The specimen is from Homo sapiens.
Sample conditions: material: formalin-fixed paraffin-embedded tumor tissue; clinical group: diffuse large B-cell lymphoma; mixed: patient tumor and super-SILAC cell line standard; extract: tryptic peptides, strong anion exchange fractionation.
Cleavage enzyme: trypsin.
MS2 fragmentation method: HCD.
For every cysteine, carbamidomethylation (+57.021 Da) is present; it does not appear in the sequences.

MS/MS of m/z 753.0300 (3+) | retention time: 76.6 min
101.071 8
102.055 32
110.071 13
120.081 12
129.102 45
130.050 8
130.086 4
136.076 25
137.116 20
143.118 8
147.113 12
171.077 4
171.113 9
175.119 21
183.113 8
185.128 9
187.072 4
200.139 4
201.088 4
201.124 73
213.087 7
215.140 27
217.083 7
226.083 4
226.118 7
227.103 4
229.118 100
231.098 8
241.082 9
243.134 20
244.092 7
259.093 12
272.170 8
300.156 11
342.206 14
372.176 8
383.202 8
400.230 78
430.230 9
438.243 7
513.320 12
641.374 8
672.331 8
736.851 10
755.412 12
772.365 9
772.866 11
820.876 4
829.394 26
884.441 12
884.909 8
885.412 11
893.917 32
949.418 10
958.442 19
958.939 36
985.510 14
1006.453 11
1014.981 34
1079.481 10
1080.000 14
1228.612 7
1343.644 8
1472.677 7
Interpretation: VELEENAEDDKTENQIPQR 99%
Calculated monoisotopic mass: 2256.0506 Da
Matched intensity: 74%
From protein: Ankyrin repeat domain-containing protein 12 (ANKRD12, Q6UB98)
Protein positions: 1716-1734
Taxon: Homo sapiens
Order taken from the database: D10-K11, T12-E13, P17-Q18
Ions assigned: Imm-Q 101.071, Imm-E 102.055, y1 175.119, internal-AE 201.088, a2 201.124, internal-TE-H2O 213.087, internal-EL-CO 215.140, internal-EN-H2O 226.083, internal-PQ 226.118, b2 229.118, internal-TE 231.098, internal-EE-H2O 241.082, internal-EL 243.134, internal-EN 244.092, internal-EE 259.093, b3 342.206, internal-ELE 372.176, y3-NH3 383.202, y3 400.230, y4 513.320, y5 641.374, y11++ 672.331, y12++ 736.851, y6 755.412, y13++ 772.365, y13++ M+1 772.866, y14-NH3++ 820.876, y14++ 829.394, y15-H2O++ 884.909, y15-NH3++ 885.412, y15++ 893.917, y16-H2O++ 949.418, y16++ 958.442, y16++ M+1 958.939, y8 985.510, y17-NH3++ 1006.453, y17++ 1014.981, y18++ 1079.481, y10 1228.612, y11 1343.644, y12 1472.677